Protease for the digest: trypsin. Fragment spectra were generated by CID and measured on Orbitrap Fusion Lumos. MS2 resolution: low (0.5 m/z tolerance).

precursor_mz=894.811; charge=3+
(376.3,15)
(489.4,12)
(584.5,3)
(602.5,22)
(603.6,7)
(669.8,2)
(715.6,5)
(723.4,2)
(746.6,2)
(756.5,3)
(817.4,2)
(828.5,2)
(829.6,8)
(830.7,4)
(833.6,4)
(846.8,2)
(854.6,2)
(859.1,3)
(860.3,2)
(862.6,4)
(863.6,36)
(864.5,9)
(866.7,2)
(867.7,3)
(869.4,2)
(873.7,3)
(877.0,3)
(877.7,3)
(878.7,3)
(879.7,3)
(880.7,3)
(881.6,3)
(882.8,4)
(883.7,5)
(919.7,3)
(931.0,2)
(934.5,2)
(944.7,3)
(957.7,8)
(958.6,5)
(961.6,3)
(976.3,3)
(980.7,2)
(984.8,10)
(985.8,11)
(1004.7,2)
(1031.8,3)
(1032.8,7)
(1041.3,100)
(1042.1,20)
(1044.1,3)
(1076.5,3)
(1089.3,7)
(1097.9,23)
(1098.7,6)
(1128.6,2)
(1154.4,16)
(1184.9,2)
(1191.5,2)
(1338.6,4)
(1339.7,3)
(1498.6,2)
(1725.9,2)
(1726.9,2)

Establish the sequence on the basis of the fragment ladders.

Precursor m/z 894.811, charge 3+, neutral mass 2681.411 Da.

y ladder as read from the C-terminus, with water plus a proton (19.018) as the base:
y1 376.3: +357.3 = K(+229.16)
y2 489.4: +113.1 = L/I
y3 602.5: +113.1 = L/I
y4 715.6: +113.1 = L/I
y5 829.6: +114.0 = N
y6 957.7: +128.1 = Q
y8 1184.9: +227.2 = a gap, perhaps A + R, or L/I + N, or Q + V
MH+ - last y ion: 1497.5 = an unassigned stretch

b series from the N-terminal end, starting value H+ (1.007):
b ion 833.6: +832.6 = an unassigned stretch
b ion 961.6: +128.0 = Q
b ion 1076.5: +114.9 = D
b ion 1191.5: +115.0 = D
b ion 1338.6: +147.1 = F
b ion 1498.6: +160.0 = C(+57.02)
b ion 1725.9: +227.3 = a gap, perhaps A + R, or L/I + N, or Q + V

So far the sequence reads (832.6 Da)QDDFC[+57.0215](227.3 Da)QNLLLK[+229.1629], with masses in place of the unread parts. Leu and Ile weigh the same, so both are written L.

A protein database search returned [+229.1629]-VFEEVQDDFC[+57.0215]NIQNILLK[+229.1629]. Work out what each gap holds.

[+229.1629]-VFEEV accounts for the 832.6 gap (calc. 832.453).
NI accounts for the 227.3 gap (calc. 227.127).
Whole peptide: calculated 2681.414 Da, measured 2681.411.

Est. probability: 0.99
Peaks accounted for: 376.3 is y1; 489.4 is y2; 602.5 is y3; 603.6 is y3 isotope; 669.8 is b9++; 715.6 is y4; 746.6 is y10++; 829.6 is y5; 830.7 is y5 isotope; 833.6 is b5; 863.6 is b12++; 957.7 is y6; 958.6 is y6 isotope; 961.6 is b6; 984.8 is b14++; 1041.3 is b15++; 1076.5 is b7; 1097.9 is b16++; 1154.4 is b17++; 1184.9 is y8; 1191.5 is b8; 1338.6 is b9; 1339.7 is b9 isotope; 1498.6 is b10; 1725.9 is b12; 1726.9 is b12 isotope